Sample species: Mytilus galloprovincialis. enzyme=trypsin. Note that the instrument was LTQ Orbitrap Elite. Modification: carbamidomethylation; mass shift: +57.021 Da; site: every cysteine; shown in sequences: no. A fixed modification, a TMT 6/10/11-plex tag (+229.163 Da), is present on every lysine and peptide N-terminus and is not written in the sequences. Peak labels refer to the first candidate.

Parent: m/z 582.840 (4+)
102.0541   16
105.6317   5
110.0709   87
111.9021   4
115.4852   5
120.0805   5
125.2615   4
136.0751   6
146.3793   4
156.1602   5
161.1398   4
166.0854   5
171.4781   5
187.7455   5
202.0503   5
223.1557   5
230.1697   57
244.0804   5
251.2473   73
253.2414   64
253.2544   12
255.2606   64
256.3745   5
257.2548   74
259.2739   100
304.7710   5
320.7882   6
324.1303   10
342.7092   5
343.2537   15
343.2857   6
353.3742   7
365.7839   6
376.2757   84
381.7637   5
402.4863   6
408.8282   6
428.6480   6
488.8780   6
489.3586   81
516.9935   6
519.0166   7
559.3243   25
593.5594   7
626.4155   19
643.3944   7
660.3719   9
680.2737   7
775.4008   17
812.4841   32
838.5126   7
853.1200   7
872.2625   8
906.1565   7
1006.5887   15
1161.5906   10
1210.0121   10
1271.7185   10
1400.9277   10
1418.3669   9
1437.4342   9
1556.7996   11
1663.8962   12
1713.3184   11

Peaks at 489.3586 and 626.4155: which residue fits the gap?
The gap comes to 137.0569. The residue that fits is histidine (H), residue mass 137.0589.

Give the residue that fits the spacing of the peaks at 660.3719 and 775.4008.
They sit 115.0289 apart, and that matches aspartate (D) (residue mass 115.0269).

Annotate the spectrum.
[(376.2757, "y1 +K"), (489.3586, "y2 +L"), (626.4155, "y3 +H"), (812.4841, "y5 +GE"), (343.2537, "b1 +I"), (559.3243, "b3 +TD"), (660.3719, "b4 +T"), (775.4008, "b5 +D"), (324.1303, "int GEH"), (643.3944, "int GKEV"), (102.0541, "imm E"), (110.0709, "imm H"), (230.1697, "cleaved tag")]

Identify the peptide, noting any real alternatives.
ITDTDGKEVVGEHLK 99%